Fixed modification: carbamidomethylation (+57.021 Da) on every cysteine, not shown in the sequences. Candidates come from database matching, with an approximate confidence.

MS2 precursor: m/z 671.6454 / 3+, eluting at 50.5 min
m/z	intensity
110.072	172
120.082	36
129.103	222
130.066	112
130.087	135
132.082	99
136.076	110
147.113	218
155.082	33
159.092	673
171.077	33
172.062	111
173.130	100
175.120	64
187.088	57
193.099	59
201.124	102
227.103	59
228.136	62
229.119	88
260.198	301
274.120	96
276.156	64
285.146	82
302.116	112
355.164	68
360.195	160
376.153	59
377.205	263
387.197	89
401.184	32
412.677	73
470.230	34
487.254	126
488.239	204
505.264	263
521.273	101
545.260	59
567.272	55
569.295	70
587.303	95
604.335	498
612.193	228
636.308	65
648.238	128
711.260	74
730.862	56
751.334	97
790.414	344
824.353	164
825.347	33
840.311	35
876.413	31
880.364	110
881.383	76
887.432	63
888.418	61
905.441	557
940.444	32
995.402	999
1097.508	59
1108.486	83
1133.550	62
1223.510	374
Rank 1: [Acetyl]-ELVHDDEDIDWVQTEK [0.99]
Mods: acetylation on the N-terminus
Calculated mass: 2011.9011 Da
Mass error: +6.6 ppm
Explained intensity: 73%
Residues whose order the peaks leave open: V3-H4
Assigned peaks:
110.072	172	immonium H
120.082	36	unknown
129.103	222	y_1-H2O
130.066	112	y_2-NH3++
130.087	135	y_1-NH3
132.082	99	unknown
136.076	110	unknown
147.113	218	y_1
155.082	33	unknown
159.092	673	immonium W
171.077	33	unknown
172.062	111	b_1
173.130	100	unknown
175.120	64	unknown
187.088	57	unknown
193.099	59	unknown
201.124	102	internal-DI-CO
227.103	59	unknown
228.136	62	internal-VQ
229.119	88	internal-DI
260.198	301	unknown
274.120	96	internal-DW-CO
276.156	64	y_2
285.146	82	b_2
302.116	112	internal-DW
355.164	68	unknown
360.195	160	unknown
376.153	59	unknown
377.205	263	y_3
387.197	89	y_6-NH3++
401.184	32	internal-DWV
412.677	73	unknown
470.230	34	unknown
487.254	126	y_4-H2O
488.239	204	y_4-NH3
505.264	263	y_4
521.273	101	b_4
545.260	59	unknown
567.272	55	unknown
569.295	70	unknown
587.303	95	y_5-NH3
604.335	498	y_5
612.193	228	unknown
636.308	65	b_5
648.238	128	unknown
711.260	74	unknown
730.862	56	unknown
751.334	97	b_6
790.414	344	y_6
824.353	164	unknown
825.347	33	unknown
840.311	35	unknown
876.413	31	unknown
880.364	110	b_7
881.383	76	unknown
887.432	63	y_7-H2O
888.418	61	y_7-NH3
905.441	557	y_7
940.444	32	unknown
995.402	999	b_8
1097.508	59	unknown
1108.486	83	b_9
1133.550	62	y_9
1223.510	374	b_10

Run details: The biological material was derived from Homo sapiens. Protein digestion was performed with trypsin. Acquired with HCD fragmentation.